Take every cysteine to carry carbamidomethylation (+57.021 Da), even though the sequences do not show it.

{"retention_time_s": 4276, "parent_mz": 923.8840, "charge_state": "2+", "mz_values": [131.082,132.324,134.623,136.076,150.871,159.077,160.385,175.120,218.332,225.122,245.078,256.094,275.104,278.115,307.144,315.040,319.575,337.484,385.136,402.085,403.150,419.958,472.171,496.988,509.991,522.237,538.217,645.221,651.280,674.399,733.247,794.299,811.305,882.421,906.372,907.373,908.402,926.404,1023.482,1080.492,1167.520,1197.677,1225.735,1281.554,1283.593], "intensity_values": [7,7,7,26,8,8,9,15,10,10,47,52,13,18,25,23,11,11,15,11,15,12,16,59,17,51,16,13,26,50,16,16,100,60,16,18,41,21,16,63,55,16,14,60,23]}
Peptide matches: {"GTDEYNSGVICENTCK": 0.99}
PTMs: only the fixed ones
From protein: Glucosidase 2 subunit beta (PRKCSH, P14314)
Residues: 102-117
Protein's organism: Homo sapiens
Residues whose order the peaks leave open: G1-T2, D3-E4, V9-I10, N13-T14, C15-K16
What each peak is:
y_6: 811.305
y_9: 1080.492
y_11: 1281.554
y_10: 1167.520
b_3-18: 256.094
y_4: 522.237
internal-DE: 245.078
y_5: 651.280
imm Y: 136.076
y_2: 307.144
internal-YN: 278.115
y_7-17: 907.373
y_7-18: 906.372
y_6-17: 794.299
y_8: 1023.482
b_4: 403.150
b_4-18: 385.136
b_2: 159.077
a_2: 131.082

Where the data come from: Sample organism: Homo sapiens. Recorded for this sample: strain: HEK293T; material: cells; method: Q Exactive, data-dependent MS/MS. The fragmentation method was HCD.